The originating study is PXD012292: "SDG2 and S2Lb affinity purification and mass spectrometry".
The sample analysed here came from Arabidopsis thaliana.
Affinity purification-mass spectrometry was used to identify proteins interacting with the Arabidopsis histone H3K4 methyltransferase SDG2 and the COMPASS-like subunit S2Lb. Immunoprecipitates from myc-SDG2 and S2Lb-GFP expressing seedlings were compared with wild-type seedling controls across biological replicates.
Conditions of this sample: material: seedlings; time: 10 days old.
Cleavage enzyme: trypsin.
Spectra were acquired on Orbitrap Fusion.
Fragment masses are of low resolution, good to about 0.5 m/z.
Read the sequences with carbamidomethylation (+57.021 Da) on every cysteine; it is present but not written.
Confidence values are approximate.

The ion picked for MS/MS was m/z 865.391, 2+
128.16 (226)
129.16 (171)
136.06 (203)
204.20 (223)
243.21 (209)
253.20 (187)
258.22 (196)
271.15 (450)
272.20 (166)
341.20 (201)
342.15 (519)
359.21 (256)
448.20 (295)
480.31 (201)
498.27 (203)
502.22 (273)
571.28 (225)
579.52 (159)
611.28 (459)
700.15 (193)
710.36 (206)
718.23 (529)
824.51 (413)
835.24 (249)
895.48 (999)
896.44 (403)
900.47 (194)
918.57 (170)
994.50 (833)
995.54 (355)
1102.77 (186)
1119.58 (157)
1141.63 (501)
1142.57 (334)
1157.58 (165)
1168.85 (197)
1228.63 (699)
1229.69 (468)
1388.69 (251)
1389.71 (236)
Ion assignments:
a1	128.16
Imm-Y	136.06
y2	204.20
a2	243.21
b2-18	253.20
b2	271.15
b3	342.15
y4	448.20
b4	502.22
b5-18	571.28
y5	611.28
y6	710.36
b6-18	718.23
y7	824.51
b7	835.24
y8	895.48
y8 M+1	896.44
y9	994.50
y9 M+1	995.54
b10	1119.58
y10	1141.63
y10 M+1	1142.57
y11	1228.63
y11 M+1	1229.69
y12	1388.69
y12 M+1	1389.71
Candidate: (ac)-LDACSFVANVYDEGK (0.80) or anything else (0.20)
Neutral mass: 1728.767 Da